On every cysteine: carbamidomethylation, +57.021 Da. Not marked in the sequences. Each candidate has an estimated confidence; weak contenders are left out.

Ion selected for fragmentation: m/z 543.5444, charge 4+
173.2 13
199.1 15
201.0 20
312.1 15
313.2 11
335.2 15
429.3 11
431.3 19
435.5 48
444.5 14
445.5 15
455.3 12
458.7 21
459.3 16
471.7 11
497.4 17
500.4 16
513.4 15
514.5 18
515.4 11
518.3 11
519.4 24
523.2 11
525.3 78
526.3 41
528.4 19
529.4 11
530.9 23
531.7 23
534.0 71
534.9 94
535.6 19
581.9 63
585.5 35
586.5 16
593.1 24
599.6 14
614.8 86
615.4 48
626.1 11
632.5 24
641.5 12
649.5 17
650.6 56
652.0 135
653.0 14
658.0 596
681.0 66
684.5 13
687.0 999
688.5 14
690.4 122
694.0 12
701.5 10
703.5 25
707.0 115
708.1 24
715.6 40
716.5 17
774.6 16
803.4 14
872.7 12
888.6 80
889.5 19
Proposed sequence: ISEVDSKLDSIDVELQRPK
Confidence: 0.99
Other candidates: nothing close
Monoisotopic mass: 2170.1481 Da | Precursor error: +0.2 ppm | Matched intensity: 61% | Backbone bonds with an ion: 8 of 18 | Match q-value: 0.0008 | From protein: Protein kinase domain-containing protein (CHLRE_04g231418v5, A8JIB5) | Location: 42-60 | Measured neutral mass: 2170.148 Da
Peak identities:
- y7++, 435.5
- y10++, 593.1
- y11++, 650.6
- y12++, 707.0
- y15+++, 581.9
- y16+++, 614.8
- y17+++, 658.0
- y18+++, 687.0
- b2+, 201.0
- b12++, 652.0

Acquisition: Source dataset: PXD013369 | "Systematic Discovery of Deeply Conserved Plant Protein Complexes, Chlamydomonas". Material from Chlamydomonas reinhardtii was analysed. The sample: run type: fraction series; strain: UTEX 2337 (cell wall-less); material: whole cells; extract: nuclear extract (CelLytic PN kit); method: size exclusion fractionation (BioSep-SEC-s4000), Orbitrap Fusion; fraction: 27. The proteins had been digested by trypsin. The fragment scans are low resolution (about ±0.5 m/z).